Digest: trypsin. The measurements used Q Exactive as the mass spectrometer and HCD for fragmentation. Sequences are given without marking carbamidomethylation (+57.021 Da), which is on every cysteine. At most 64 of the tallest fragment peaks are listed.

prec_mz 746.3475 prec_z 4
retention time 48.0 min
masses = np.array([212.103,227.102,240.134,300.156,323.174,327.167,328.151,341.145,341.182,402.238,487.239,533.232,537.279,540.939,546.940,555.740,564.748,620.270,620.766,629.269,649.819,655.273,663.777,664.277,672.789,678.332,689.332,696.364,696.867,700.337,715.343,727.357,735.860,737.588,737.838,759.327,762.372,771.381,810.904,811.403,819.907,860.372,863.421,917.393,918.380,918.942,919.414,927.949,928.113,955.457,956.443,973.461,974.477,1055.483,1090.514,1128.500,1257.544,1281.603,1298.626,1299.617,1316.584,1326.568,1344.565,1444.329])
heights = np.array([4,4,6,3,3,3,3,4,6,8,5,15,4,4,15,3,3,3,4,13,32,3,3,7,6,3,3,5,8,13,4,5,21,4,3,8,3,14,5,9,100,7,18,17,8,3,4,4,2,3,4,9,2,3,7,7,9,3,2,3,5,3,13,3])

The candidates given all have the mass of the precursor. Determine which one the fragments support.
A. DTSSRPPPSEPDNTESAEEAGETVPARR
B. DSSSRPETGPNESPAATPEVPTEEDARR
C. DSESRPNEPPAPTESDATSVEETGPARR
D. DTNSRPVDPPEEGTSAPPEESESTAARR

Which one? B, DSSSRPETGPNESPAATPEVPTEEDARR. Looking at matched b and y ions, we get 2 for A, 24 for B, 2 for C and 2 for D.

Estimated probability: 99%
Assignments: {"212.103": "internal-PN", "227.102": "internal-PE", "240.134": "internal-PAA", "327.167": "internal-SPAA", "328.151": "internal-PET", "341.145": "internal-PNE", "341.182": "internal-PAAT", "487.239": "y8^2", "533.232": "b5", "546.940": "y15^3", "555.740": "b11-18^2", "564.748": "b11^2", "620.270": "b12-18^2", "620.766": "b12-17^2", "629.269": "b12^2", "649.819": "y11^2", "663.777": "b13-18^2", "664.277": "b13-17^2", "672.789": "b13^2", "689.332": "y19^3", "700.337": "y12^2", "727.357": "y13-17^2", "735.860": "y13^2", "759.327": "b7", "762.372": "y14-18^2", "771.381": "y14^2", "810.904": "y15-18^2", "811.403": "y15-17^2", "819.907": "y15^2", "860.372": "b8", "863.421": "y16^2", "917.393": "b9", "918.942": "y17-18^2", "919.414": "y17-17^2", "927.949": "y17^2", "955.457": "y8-18", "956.443": "y27^3", "973.461": "y8", "1128.500": "b11", "1257.544": "b12", "1281.603": "y11-17", "1298.626": "y11", "1326.568": "b26^2", "1344.565": "b13"}